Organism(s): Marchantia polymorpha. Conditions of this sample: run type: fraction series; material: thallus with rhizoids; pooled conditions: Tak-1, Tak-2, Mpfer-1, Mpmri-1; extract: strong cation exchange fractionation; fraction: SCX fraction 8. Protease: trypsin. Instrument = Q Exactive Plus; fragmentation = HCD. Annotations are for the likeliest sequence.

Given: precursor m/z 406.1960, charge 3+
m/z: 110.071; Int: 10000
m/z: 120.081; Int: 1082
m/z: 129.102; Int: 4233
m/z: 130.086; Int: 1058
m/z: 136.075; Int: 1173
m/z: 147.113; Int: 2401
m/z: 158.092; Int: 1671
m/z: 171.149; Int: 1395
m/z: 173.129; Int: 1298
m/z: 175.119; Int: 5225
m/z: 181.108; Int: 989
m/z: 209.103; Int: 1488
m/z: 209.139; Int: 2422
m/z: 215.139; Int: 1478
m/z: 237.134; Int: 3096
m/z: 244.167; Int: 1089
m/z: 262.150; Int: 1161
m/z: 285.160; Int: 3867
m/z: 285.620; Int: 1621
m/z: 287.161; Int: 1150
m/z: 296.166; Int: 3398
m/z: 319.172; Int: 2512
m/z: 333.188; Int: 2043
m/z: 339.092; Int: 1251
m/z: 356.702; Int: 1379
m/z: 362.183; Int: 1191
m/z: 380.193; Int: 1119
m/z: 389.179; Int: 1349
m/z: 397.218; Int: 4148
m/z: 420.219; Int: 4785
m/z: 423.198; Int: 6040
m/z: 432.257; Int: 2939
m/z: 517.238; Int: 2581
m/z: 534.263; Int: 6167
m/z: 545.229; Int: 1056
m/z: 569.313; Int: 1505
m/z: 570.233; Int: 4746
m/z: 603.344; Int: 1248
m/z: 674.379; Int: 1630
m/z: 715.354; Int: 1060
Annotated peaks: Imm-H (110.071) | y(1)-NH3 (158.092) | y(1) (175.119) | a(2) (209.139) | b(2) (237.134) | y(2) (262.150) | b(5)(2+) (285.620) | y(3) (333.188) | y(7)-NH3(2+) (389.179) | y(4) (420.219) | b(4) (423.198) | y(5)-NH3 (517.238) | y(5) (534.263) | b(5) (570.233)
Proposed sequence: HVADM[Oxidation]INSASR
Probability correct: 0.99
Lower-ranked matches: -
PTMs: oxidation on M5; Chemical formula: C48H81N17O18S; Error: -0.4 ppm; Matched intensity: 53%; Backbone bonds with an ion: 8 of 10; Observed mass: 1215.566 Da